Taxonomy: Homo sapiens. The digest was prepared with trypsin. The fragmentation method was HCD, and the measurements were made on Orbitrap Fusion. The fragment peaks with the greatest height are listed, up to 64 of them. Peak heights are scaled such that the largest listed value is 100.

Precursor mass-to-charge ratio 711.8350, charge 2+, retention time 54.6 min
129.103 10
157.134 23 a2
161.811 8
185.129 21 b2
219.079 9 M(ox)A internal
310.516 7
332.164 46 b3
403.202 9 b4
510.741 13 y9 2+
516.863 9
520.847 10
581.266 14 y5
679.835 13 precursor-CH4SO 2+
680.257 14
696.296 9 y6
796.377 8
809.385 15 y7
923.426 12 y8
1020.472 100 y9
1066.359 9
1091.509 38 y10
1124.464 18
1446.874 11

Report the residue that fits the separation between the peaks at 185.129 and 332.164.
Subtraction gives 147.035, which matches the residue mass of methionine (M) with oxidation (147.035).

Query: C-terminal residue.
That is aspartate (D).

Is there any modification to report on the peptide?
Yes, namely oxidation on M3.

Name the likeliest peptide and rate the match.
ALM(ox)APNLDSFGRD [firm, 99%]

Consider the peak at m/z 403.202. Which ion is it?
The identity of the m/z 403.202 peak is b4: the first 4 residues (ALMA), charge 1+.

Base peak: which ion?
The annotation at m/z 1020.472 is y9, which stands for the last 9 residues (PNLDSFGRD), charge 1+.

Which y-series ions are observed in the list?
y5, y6, y7, y8, y9 and y10.